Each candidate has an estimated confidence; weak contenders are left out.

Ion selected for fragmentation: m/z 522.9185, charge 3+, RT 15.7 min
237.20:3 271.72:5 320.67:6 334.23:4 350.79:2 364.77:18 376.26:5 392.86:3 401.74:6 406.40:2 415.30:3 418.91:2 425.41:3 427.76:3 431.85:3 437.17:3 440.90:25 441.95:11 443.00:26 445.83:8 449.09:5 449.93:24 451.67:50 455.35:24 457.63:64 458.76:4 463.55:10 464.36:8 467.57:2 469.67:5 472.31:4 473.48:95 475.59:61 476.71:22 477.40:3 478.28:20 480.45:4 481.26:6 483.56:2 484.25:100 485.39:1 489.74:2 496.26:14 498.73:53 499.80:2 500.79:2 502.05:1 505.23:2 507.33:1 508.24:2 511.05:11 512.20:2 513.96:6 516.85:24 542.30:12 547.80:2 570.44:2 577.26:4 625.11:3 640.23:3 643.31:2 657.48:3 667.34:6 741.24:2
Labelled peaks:
- y1 +K(+229.16), 376.26
- y2 +P, 473.48
- y4 +TS(+79.97), 741.24
- y4-H3PO4, 643.31
- b4-H3PO4++, 364.77
- b6-H3PO4++, 498.73
- b3-H3PO4 or y3-H3PO4, 542.30
Candidate: (+229.16)-S(+79.97)RSWTS(+79.97)PK(+229.16)
Conf.: 0.85
Not ruled out: (+229.16)-SRS(+79.97)WTS(+79.97)PK(+229.16) (0.15)
Error: -4.7 ppm
Cleavages seen: 3 of 7
Species: Homo sapiens
Observed mass: 1565.734 Da
Stretches of unproven order: S1-W4, T5-S6

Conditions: Sample species: Homo sapiens. Recorded for this sample: strain: HEK293T; material: cells; extract: phosphopeptide enrichment (Fe-NTA); fraction: 4. Enzymatic digestion was performed using trypsin. Instrument: Orbitrap Fusion Lumos, CID. Expect fragment mass errors of up to 0.5 m/z.